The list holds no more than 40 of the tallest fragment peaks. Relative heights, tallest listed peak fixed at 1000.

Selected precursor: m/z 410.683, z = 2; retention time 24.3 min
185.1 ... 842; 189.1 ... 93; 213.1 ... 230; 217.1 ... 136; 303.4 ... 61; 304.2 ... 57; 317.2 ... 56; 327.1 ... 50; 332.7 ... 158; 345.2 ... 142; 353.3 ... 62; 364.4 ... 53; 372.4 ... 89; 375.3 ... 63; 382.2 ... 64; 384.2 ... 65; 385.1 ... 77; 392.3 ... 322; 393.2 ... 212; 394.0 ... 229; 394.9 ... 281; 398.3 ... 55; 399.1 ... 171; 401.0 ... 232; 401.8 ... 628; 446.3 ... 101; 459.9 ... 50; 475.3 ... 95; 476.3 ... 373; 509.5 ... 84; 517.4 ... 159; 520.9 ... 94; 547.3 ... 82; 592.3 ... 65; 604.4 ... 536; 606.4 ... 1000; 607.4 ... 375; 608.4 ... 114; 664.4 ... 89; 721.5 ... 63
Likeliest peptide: DTGAWDR
Match probability: 98%
Molecular formula: C34H49N11O13
Calculated mass: 819.3511 Da
Cleavages seen: 4 of 6
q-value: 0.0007
Stretches of unproven order: W5-R7
Assigned peaks: 401.8 [p-H2O++] | 604.4 [y5+] | 476.3 [y3+] | 345.2 [b4+] | 217.1 [b2+] | 189.1 [a2+] | 547.3 [y4+] | 353.3 [y6++] | 317.2 [a4+] | 327.1 [b4-H2O+]

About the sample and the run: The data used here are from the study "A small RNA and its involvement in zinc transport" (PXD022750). The sample material stems from Haloferax volcanii. The study characterises the small RNA s479 of the halophilic archaeon Haloferax volcanii by comparing a s479 deletion strain with the wild type. Triplicate cultures of each strain were split into cytosolic and membrane fractions, and each fraction was analysed by label-free GeLC-MS/MS to find proteins under s479 control. Experimental condition: strain: H66; genotype: wild type; material: cells; extract: cytosolic fraction; medium: Hv-Ca medium with uracil; time: exponential phase (OD650 0.6-0.74). Proteins were subjected to digestion with trypsin. Tandem mass spectra were obtained on LTQ Orbitrap Velos by means of CID fragmentation. The fragment scans are low resolution (about ±0.5 m/z).